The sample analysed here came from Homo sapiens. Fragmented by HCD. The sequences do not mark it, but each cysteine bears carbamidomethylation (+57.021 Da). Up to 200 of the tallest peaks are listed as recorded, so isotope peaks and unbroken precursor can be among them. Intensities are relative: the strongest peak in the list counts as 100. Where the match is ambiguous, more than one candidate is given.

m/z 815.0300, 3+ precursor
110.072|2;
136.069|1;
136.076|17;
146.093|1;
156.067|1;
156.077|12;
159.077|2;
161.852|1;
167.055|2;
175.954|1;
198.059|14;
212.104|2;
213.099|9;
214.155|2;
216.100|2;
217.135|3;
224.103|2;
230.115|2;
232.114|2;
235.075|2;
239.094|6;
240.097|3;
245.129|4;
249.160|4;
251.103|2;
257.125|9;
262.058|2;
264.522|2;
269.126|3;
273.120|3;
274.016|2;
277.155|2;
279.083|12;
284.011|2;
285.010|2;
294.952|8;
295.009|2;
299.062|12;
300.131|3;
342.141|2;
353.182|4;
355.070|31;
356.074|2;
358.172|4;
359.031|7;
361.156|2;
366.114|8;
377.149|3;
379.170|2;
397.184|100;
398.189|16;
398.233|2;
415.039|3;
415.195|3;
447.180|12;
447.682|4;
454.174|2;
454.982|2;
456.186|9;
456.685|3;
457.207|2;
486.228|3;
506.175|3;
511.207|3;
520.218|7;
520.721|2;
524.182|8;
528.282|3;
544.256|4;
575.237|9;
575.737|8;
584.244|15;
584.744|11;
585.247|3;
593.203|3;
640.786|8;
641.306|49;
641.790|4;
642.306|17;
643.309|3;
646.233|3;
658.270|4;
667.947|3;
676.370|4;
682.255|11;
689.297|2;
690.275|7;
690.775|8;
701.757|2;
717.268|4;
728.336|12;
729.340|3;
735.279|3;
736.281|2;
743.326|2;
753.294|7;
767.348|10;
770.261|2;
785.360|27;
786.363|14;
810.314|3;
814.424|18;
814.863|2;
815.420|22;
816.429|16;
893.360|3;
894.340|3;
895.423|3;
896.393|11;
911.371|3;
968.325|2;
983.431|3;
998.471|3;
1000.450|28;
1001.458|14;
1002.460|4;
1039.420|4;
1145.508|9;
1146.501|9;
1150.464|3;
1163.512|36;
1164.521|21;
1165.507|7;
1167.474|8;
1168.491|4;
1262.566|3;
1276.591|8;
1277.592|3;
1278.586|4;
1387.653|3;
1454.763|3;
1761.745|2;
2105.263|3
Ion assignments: 156.08 = y1+ +H; 213.10 = y2+ +G; 300.13 = y3+ +S; 397.18 = y4+ +P; 544.26 = y5+ +F; 641.31 = y6+ +P; 728.34 = y7+ +S; 785.36 = y8+ +G; 457.21 = y9++ +Q; 1000.45 = y10+ +S; 1163.51 = y11+ +Y; 1276.59 = y12+ +I; 279.08 = b2+ +M(ox)M; 366.11 = b3+ +S; 524.18 = b5+ +SA; 682.26 = b7+ +SA; 753.29 = b8+ +A; 810.31 = b9+ +G; 911.37 = b10+ +T; 1039.42 = b11+ +Q; 1167.47 = b12+ +Q; 379.17 = y4-H2O+; 767.35 = y8-H2O+; 896.39 = y9-NH3+; 983.43 = y10-NH3+; 1145.51 = y11-H2O+; 506.18 = b5-H2O+; 593.20 = b6-H2O+; 689.30 = b8-CH4SO+; 735.28 = b8-H2O+; 893.36 = b10-H2O+; 1150.46 = b12-NH3+; 1262.57 = b13-H2O+; 159.08 = internal-SA; 212.10 = internal-TQ-H2O; 216.10 = internal-SQ; 217.14 = internal-PF-CO; 230.12 = internal-TQ; 245.13 = internal-PF; 249.16 = internal-IY-CO; 251.10 = internal-YS; 257.13 = internal-QQ; 273.12 = internal-SQG; 277.16 = internal-IY; 358.17 = internal-TQQ; 377.15 = internal-MSSA; 415.20 = internal-GTQQ; 110.07 = immonium H; 136.08 = immonium Y; 398.19 = y4+ iso1; 642.31 = y6+ iso1; 643.31 = y6+ iso2; 729.34 = y7+ iso1; 736.28 = b8-H2O+ iso1; 786.36 = y8+ iso1; 1001.46 = y10+ iso1; 1002.46 = y10+ iso2; 1146.50 = y11-H2O+ iso1; 1164.52 = y11+ iso1; 1277.59 = y12+ iso1; 1278.59 = y12+ iso2
Sequence: M(ox)MSSASAAGTQQIYSQGSPFPSGH, 0.55 or MM(ox)SSASAAGTQQIYSQGSPFPSGH, 0.45
Too few site-determining ions to place the modification firmly.
Source protein: Aryl hydrocarbon receptor nuclear translocator 2 (ARNT2, Q9HBZ2)
Measured neutral mass: 2442.068 Da